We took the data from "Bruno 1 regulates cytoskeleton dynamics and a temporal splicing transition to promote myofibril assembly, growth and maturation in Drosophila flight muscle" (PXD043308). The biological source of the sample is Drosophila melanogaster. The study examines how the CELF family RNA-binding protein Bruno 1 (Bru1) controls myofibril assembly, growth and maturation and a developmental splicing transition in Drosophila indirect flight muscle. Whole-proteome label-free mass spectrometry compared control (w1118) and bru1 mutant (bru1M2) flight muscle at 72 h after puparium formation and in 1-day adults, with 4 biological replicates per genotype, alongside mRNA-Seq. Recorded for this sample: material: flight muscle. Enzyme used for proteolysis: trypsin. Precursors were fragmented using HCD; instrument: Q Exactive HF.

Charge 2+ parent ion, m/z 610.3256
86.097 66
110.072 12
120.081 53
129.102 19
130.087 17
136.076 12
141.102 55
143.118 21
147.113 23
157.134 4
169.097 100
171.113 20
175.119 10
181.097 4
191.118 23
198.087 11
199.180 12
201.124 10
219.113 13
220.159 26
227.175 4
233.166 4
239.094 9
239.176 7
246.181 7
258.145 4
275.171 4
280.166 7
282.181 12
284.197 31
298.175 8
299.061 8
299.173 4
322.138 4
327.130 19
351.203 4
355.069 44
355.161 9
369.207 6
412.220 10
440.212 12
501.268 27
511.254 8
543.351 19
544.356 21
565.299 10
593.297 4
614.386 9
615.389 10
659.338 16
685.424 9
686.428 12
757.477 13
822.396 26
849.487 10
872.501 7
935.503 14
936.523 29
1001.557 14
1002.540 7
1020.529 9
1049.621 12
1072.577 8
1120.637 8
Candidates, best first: {"FAEDLRPMLK": "high, 90%"}
Modified residues: none; Chemical formula: C55H90N14O15S; Calculated monoisotopic mass: 1218.6431 Da; Mass error: -5.3 ppm; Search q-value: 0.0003; Protein match: LD05247p (Dmel\CG8839, Q7K2E1); Species: Drosophila melanogaster; Neutral mass: 1218.637 Da
Marked peaks: 86.097 (immonium L/I), 120.081 (immonium F), 129.102 (y1-H2O), 130.087 (y1-NH3), 147.113 (y1), 191.118 (a2), 219.113 (b2), 501.268 (y8²⁺), 757.477 (y6), 872.501 (y7), 1001.557 (y8), 1072.577 (y9)